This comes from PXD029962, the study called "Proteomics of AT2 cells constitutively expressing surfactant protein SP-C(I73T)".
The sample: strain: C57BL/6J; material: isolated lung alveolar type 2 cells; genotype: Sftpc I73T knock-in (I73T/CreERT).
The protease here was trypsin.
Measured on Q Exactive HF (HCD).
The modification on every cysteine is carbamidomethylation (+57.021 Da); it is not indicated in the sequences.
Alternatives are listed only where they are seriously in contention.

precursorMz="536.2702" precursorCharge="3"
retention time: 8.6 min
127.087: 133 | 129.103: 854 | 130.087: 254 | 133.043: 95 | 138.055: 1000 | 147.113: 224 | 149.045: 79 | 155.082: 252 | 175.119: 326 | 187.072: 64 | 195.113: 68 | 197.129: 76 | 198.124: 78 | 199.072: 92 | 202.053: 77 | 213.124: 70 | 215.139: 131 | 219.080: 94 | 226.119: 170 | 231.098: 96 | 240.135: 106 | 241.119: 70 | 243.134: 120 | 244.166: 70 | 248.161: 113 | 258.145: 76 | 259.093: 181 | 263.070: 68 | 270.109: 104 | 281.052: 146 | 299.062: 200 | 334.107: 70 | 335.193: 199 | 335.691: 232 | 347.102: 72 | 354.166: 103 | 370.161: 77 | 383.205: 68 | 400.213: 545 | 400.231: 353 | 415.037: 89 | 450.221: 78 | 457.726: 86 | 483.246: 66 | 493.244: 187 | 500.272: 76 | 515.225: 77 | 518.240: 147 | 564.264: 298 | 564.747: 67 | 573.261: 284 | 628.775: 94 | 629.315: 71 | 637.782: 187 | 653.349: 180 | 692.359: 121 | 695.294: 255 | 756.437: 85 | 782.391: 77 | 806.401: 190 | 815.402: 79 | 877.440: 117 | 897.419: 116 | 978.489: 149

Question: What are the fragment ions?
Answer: 147.113 [y1], 248.161 [y2], 335.193 [y3], 450.221 [y4], 564.264 [y5], 692.359 [y6], 806.401 [y7], 877.440 [y8], 978.489 [y9], 258.145 [b2], 500.272 [b4], 629.315 [b5], 129.103 [y1-H2O], 130.087 [y1-NH3], 240.135 [b2-H2O], 241.119 [b2-NH3], 370.161 [b3-NH3], 483.246 [b4-NH3]

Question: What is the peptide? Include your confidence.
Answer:
- KEELETANKNDSTK (prob. 99%)